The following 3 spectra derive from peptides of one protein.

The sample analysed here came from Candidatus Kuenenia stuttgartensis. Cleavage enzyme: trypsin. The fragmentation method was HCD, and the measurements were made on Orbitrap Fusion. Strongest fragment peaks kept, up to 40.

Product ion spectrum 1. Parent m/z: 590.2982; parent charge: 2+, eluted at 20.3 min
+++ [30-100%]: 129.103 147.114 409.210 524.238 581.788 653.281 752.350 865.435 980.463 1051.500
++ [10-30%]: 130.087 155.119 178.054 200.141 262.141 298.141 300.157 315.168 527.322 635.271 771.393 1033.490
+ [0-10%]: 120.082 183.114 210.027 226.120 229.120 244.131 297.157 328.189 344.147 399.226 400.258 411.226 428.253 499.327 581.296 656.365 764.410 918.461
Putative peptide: KADLVEDFDK
Match probability: 0.99
Alternatives: nothing close
Ion assignments:
imm F: 120.082
y_1-H2O: 129.103
y_1-NH3: 130.087
y_1: 147.114
b_2-NH3: 183.114
b_2: 200.141
internal DL: 229.120
y_2-H2O: 244.131
y_2: 262.141
b_3-H2O: 297.157
b_3-NH3: 298.141
internal ADL: 300.157
b_3: 315.168
internal DLV: 328.189
internal VED: 344.147
internal ADLV: 399.226
a_4: 400.258
y_3: 409.210
b_4-NH3: 411.226
b_4: 428.253
a_5: 499.327
y_4: 524.238
b_5: 527.322
p-H2O^2: 581.296
p-NH3^2: 581.788
y_5-H2O: 635.271
y_5: 653.281
b_6: 656.365
y_6: 752.350
b_7: 771.393
y_7: 865.435
b_8: 918.461
y_8: 980.463
b_9: 1033.490
y_9: 1051.500

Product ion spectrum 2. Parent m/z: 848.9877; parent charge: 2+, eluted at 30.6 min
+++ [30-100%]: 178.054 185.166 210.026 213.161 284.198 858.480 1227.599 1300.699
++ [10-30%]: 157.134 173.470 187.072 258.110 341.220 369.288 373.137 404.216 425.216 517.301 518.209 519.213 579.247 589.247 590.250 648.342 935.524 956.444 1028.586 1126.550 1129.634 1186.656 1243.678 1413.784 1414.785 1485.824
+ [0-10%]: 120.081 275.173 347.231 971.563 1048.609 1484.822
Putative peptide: IVAIGGGTGLPIMLEGAK
Match probability: 0.99
Alternatives: nothing close
Ion assignments:
a_2: 185.166
b_2: 213.161
y_3: 275.173
b_3: 284.198
internal VAIG: 341.220
y_4: 404.216
y_5: 517.301
y_6: 648.342
y_8: 858.480
y_9: 971.563
y_10: 1028.586
y_11: 1129.634
y_12: 1186.656
y_13: 1243.678
y_14: 1300.699
y_15: 1413.784
y_15 13C: 1414.785
y_16: 1484.822
y_16 13C: 1485.824
Looks chimeric with: DAADVTGITYIMDADK [z=2] - b_2 187.072, b_3 258.110, b_4 373.137, y_5 579.247, y_8 956.444, y_10 1126.550, y_11 1227.599

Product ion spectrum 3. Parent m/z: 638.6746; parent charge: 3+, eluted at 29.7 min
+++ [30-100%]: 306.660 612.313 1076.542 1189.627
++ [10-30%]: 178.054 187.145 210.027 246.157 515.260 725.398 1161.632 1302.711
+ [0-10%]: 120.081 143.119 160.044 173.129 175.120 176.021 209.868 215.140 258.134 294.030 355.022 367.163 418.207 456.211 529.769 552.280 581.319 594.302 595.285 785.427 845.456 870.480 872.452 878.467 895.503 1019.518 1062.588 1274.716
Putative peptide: SSGILREEFGILPPGDAR
Match probability: 0.99
Alternatives: nothing close
Ion assignments:
imm F: 120.081
y_1: 175.120
y_2: 246.157
y_5^2: 258.134
y_6^2: 306.660
internal PPGD: 367.163
y_4: 418.207
y_5: 515.260
b_10-H2O^2: 529.769
y_6-H2O: 594.302
y_6-NH3: 595.285
y_6: 612.313
y_7: 725.398
y_14^2: 785.427
y_16^2: 870.480
b_8: 872.452
y_9: 895.503
b_9: 1019.518
b_10: 1076.542
a_11: 1161.632
b_11: 1189.627
a_12: 1274.716
b_12: 1302.711

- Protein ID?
  Putative gluconeogenesis factor (KsCSTR_28560, A0A2C9CKJ5, Kuenenia stuttgartiensis).

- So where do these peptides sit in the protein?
  IVAIGGGTGLPIMLEGAK (237-254), SSGILREEFGILPPGDAR (272-289), KADLVEDFDK (521-530).

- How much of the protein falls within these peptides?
  Out of 565 residues, 46; that is 8%.